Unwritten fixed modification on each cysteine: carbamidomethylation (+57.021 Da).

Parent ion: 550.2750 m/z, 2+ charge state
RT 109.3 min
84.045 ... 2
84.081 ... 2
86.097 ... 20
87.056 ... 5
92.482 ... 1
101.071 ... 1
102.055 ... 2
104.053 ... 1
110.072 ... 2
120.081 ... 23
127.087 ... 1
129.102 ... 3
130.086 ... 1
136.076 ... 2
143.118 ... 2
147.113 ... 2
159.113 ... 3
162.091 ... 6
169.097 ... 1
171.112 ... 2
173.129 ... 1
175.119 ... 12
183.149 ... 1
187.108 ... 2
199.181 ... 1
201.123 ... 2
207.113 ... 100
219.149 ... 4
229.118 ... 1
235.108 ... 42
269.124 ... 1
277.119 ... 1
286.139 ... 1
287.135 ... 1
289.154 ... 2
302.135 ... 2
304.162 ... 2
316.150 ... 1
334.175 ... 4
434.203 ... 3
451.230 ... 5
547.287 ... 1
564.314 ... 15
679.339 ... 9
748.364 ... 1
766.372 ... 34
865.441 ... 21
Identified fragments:
84.045 imm. E-18
86.097 imm. L/I
102.055 imm. E
120.081 imm. F
159.113 VS-28 internal
169.097 VS-18 internal
175.119 y1
187.108 VS internal
201.123 DI-28 internal
207.113 a2
229.118 DI internal
235.108 b2
277.119 FE internal
287.135 y2-17
302.135 VSD internal
304.162 y2
316.150 SDI internal
334.175 b3
434.203 y3-17
451.230 y3
547.287 y4-17
564.314 y4
679.339 y5
748.364 y6-18
766.372 y6
865.441 y7
Sequence: SFVSDIFER
Match confidence: 99%
Other possibilities: none
Mods: none; Chemical formula: C50H74N12O16; Cleavages seen: 7 of 8; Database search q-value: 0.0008; Neutral mass: 1098.535 Da; Peptide ends: one end was not made by the enzyme; Stretches of unproven order: S1-F2

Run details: Sample species: Dicentrarchus labrax. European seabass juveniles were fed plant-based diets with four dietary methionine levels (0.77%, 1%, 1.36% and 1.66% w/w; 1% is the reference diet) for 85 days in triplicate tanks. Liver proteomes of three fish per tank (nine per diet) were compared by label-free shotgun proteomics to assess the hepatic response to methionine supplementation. Sample conditions: material: liver; time: 85 days of feeding. Peptides were generated by digestion with trypsin. Instrument = Q Exactive.